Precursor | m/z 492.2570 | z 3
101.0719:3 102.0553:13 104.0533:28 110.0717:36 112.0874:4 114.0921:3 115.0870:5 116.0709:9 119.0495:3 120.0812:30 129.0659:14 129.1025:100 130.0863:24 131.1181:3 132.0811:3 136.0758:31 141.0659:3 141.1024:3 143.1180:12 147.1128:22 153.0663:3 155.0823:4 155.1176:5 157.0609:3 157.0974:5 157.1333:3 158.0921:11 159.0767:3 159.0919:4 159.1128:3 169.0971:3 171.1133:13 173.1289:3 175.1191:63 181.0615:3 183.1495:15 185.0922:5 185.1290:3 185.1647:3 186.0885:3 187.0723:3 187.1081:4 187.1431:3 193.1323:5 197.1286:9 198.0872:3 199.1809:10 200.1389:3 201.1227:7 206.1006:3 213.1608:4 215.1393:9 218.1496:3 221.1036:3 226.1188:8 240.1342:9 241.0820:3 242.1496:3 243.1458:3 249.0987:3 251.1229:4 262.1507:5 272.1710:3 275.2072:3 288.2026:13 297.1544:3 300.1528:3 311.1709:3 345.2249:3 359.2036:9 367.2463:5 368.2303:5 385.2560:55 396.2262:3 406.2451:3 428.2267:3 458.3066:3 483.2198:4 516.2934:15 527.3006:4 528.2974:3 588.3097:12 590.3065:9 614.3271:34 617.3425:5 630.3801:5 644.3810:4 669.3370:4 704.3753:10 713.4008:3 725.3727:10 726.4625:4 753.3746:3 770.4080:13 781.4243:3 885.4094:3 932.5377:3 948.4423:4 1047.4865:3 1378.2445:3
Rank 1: LGEKVEDSTMPIR
Conf.: 99%
Modifications: none
Molecular formula: C62H107N17O22S
Precursor mass error: -0.4 ppm
Matched intensity: 31%
From protein: Heterochromatin protein 1-binding protein 3 (HP1BP3, Q5SSJ5)
Protein's organism: Homo sapiens
Precursor neutral mass: 1473.749 Da
Order not fixed by the main ion series: L1-G2, K4-V5, E6-D7
Fragment assignments: Imm-E (102.0553), Imm-M (104.0533), Imm-R-NH3 (112.0874), a2 (143.1180), y1-NH3 (158.0921), b2 (171.1133), y1 (175.1191), y3 2+ (193.1323), y2 (288.2026), b3 (300.1528), y3-H2O (367.2463), y3-NH3 (368.2303), y3 (385.2560), y4 (516.2934), y10 2+ (588.3097), y5 (617.3425), y6 (704.3753), b7-H2O (753.3746), y8 (948.4423)

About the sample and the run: This sample is of Homo sapiens origin. The peptides come from proteins digested with trypsin. Spectra were acquired by HCD fragmentation.